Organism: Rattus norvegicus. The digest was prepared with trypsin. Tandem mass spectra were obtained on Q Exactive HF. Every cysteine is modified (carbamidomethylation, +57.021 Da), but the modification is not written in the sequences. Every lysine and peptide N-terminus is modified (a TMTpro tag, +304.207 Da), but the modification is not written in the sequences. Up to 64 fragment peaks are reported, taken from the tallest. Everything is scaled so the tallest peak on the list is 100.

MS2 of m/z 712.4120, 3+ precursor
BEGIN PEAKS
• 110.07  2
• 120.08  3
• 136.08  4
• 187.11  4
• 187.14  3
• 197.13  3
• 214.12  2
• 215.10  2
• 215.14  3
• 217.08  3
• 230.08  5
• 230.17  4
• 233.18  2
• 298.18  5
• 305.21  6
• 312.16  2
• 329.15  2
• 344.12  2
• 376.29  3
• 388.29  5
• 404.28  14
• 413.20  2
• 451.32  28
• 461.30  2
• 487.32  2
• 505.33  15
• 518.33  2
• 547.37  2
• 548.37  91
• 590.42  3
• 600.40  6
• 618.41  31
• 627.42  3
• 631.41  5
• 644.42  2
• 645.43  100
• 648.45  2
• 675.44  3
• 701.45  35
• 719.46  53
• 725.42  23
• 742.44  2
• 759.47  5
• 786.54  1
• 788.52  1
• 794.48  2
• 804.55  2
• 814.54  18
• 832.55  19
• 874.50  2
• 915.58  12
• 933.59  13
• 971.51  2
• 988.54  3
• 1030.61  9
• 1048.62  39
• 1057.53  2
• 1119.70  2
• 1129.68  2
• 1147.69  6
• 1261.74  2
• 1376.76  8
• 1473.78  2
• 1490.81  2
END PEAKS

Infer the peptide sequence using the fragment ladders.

Neutral precursor mass: 2134.214 Da, from m/z 712.4120 at charge 3+.

The y ions, taken from the C-terminus, build up from water plus a proton (19.018):
y1 451.32: +432.30 = K(+304.21)
y2 548.37: +97.05 = P
y3 645.43: +97.06 = P
y4 759.47: +114.04 = N
y5 874.50: +115.03 = D
y6 988.54: +114.04 = N
MH+ exceeds the last y ion by 1146.68, corresponding to an unassigned stretch

Here is the b series, read from the N-terminus and starting from a proton (1.007):
b1 404.28: +403.27 = V with the terminal +304.21
b2 505.33: +101.05 = T
b3 618.41: +113.08 = L/I
b4 719.46: +101.05 = T
b5 832.55: +113.09 = L/I
b6 933.59: +101.04 = T
b7 1048.62: +115.03 = D
b8 1147.69: +99.07 = V
b9 1261.74: +114.05 = N
b10 1376.76: +115.02 = D
b11 1490.81: +114.05 = N
Step from the final b ion to the whole peptide (MH+ - H2O): 626.40 = an unassigned stretch

This spectrum was matched to VTITLTDVNDNPPK, which has a computed mass of 2134.213 Da. Caveat: nothing in these steps tells L from I.

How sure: 0.99
Peak annotations:
187.11  int. DV-CO
187.14  int. TI-CO
197.13  int. TI-H2O
214.12  int. VN
215.10  int. DV
215.14  int. TI
217.08  int. TD
230.08  int. ND
305.21  cleaved tag
329.15  int. DVN
344.12  int. NDN
376.29  a1
404.28  b1
451.32  y1
487.32  b2-H2O
505.33  b2
548.37  y2
590.42  a3
600.40  b3-H2O
618.41  b3
627.42  y3-H2O
645.43  y3
701.45  b4-H2O
719.46  b4
742.44  y4-NH3
759.47  y4
804.55  a5
814.54  b5-H2O
832.55  b5
874.50  y5
915.58  b6-H2O
933.59  b6
971.51  y6-NH3
988.54  y6
1030.61  b7-H2O
1048.62  b7
1119.70  a8
1129.68  b8-H2O
1147.69  b8
1261.74  b9
1376.76  b10
1473.78  b11-NH3
1490.81  b11